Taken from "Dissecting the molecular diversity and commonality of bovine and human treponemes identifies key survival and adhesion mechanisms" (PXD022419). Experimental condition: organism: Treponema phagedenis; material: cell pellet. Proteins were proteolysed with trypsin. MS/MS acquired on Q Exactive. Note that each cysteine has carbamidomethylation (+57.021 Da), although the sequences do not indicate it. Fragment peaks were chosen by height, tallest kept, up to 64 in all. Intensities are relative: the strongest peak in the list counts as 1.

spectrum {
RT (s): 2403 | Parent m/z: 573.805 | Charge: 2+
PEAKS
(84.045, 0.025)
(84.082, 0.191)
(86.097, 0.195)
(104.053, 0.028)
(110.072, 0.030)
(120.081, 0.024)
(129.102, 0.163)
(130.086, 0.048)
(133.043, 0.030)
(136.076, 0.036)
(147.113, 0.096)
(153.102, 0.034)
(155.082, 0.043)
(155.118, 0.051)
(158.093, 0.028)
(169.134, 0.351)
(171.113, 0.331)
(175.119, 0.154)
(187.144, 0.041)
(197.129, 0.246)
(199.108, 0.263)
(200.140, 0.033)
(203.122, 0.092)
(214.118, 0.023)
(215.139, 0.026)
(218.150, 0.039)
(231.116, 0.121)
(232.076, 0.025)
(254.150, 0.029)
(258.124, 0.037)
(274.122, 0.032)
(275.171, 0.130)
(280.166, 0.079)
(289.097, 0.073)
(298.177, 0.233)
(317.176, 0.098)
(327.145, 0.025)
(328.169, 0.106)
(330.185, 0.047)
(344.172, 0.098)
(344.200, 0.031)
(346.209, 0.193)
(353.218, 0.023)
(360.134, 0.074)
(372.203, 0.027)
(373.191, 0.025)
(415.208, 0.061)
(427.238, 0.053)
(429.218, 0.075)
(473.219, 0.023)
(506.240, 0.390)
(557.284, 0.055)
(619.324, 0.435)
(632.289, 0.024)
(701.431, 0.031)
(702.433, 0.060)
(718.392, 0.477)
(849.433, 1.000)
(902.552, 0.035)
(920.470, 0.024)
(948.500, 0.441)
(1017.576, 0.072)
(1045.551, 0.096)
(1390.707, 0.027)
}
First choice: TPVMVICAGAK
Confidence: 99%
Mods: only the fixed ones
Theoretical neutral mass: 1145.5937 Da
Bond coverage: 10 of 10
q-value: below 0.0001
Peaks accounted for: 84.082 (imm. K-17); 86.097 (imm. L/I); 104.053 (imm. M); 129.102 (y(1)-18); 130.086 (y(1)-17); 133.043 (imm. C(cam)); 147.113 (y(1)); 169.134 (int(PV-28)); 171.113 (a(2)); 197.129 (int(PV)); 199.108 (b(2)); 200.140 (y(2)-18); 203.122 (int(VM-28)); 218.150 (y(2)); 231.116 (int(VM)); 232.076 (int(CA)); 274.122 (int(IC)); 275.171 (y(3)); 280.166 (b(3)-18); 289.097 (int(CAG)); 298.177 (b(3)); 328.169 (int(PVM)); 330.185 (int(VMV)); 344.200 (int(MVI)); 346.209 (y(4)); 360.134 (int(CAGA)); 373.191 (int(VIC)); 427.238 (int(PVMV)); 429.218 (b(4)); 506.240 (y(5)); 619.324 (y(6)); 718.392 (y(7)); 849.433 (y(8)); 948.500 (y(9)); 1045.551 (y(10))